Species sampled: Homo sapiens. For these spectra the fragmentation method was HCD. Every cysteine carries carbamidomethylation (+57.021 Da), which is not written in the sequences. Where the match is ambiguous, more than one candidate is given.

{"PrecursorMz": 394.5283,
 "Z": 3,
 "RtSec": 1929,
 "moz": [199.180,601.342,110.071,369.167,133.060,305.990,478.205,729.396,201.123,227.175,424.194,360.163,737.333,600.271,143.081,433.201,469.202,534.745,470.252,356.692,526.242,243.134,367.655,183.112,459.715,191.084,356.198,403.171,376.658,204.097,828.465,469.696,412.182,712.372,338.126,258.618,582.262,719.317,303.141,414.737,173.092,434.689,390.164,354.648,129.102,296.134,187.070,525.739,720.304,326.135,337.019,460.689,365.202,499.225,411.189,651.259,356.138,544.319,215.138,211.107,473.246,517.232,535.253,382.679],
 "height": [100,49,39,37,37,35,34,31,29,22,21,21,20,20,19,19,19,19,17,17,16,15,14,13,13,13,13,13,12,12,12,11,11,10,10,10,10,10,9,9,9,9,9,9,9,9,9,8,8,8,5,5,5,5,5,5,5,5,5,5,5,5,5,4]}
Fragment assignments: y1 +N (133.060), y2 +A (204.097), y5 +GHT (499.225), y6 +T (600.271), y7 +H (737.333), y7^2 (369.167), y8^2 +M (434.689), y9^2 +S (478.205), y10^2 +L (534.745), b2 +LL (227.175), y2-NH3 (187.070), y4-H2O (424.194), y6-H2O (582.262), y7-H2O (719.317), y7-NH3 (720.304), y7-H2O^2 (360.163), y9-H2O^2 (469.202), y9-NH3^2 (469.696), y10-H2O^2 (525.739), a2 (199.180), internal TA (173.092), internal LS-H2O (183.112), internal LS (201.123), internal HTG (296.134), internal SMH-H2O (338.126), internal SMH (356.138), H immonium (110.071)
Top candidate: LLSMHTGHTAN
Estimated probability: 99%
Mods: none | Elemental formula: C49H80N16O16S | Matched intensity: 55% | Backbone bonds with an ion: 8 of 10 | Species: Homo sapiens | Observed mass: 1180.563 Da | Order not shown by the fragments: G7-T9